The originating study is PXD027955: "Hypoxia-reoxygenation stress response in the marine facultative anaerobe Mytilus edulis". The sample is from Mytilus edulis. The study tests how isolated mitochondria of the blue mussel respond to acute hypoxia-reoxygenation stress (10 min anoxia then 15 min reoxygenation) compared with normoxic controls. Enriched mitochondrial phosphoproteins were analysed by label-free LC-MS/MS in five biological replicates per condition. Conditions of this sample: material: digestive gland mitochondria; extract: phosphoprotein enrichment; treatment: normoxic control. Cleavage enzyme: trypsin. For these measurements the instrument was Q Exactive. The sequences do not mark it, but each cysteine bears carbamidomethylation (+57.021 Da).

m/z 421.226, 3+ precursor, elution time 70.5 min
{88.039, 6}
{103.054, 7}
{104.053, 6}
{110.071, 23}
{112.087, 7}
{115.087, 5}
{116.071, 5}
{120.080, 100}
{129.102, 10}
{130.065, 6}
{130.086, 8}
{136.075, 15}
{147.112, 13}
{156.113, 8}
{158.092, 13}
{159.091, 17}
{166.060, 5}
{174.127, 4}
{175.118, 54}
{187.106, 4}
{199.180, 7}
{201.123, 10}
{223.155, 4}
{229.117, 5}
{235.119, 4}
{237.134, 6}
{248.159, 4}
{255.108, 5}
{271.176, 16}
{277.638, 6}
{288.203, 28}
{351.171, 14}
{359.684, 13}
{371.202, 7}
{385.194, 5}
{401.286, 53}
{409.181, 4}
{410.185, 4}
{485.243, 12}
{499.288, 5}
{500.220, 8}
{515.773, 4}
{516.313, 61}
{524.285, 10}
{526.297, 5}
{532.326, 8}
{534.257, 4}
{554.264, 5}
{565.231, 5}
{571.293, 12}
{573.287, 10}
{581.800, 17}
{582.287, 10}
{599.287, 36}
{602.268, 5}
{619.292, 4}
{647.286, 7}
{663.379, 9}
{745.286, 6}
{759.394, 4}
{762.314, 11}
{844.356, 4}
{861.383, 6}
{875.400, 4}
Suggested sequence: VDRNNFDILR - very strong
Modifications: none; Chemical formula: C54H88N18O17; Calculated monoisotopic mass: 1260.6575 Da; Share of listed intensity explained: 64%; Backbone bonds with an ion: 9 of 9; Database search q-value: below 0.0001; Protein match: Transmembrane protein 143 (MEDL_32206, A0A8S3SL11); Organism: Mytilus edulis; Neutral mass: 1260.656 Da; Residues the ladder does not order: none
Labelled peaks:
- Imm-D, 88.039
- Imm-R-NH3, 112.087
- Imm-F, 120.080
- y1-NH3, 158.092
- y1, 175.118
- a2, 187.106
- int(DI-CO), 201.123
- int(DI), 229.117
- y2-NH3, 271.176
- y2, 288.203
- b3, 371.202
- int(RNN), 385.194
- y3, 401.286
- b4, 485.243
- y4-NH3, 499.288
- int(DRNN), 500.220
- y8-NH3^2+, 515.773
- y4, 516.313
- y8^2+, 524.285
- a5, 571.293
- y9-NH3^2+, 573.287
- y9^2+, 581.800
- b5, 599.287
- y5, 663.379
- b7-NH3, 844.356
- b7, 861.383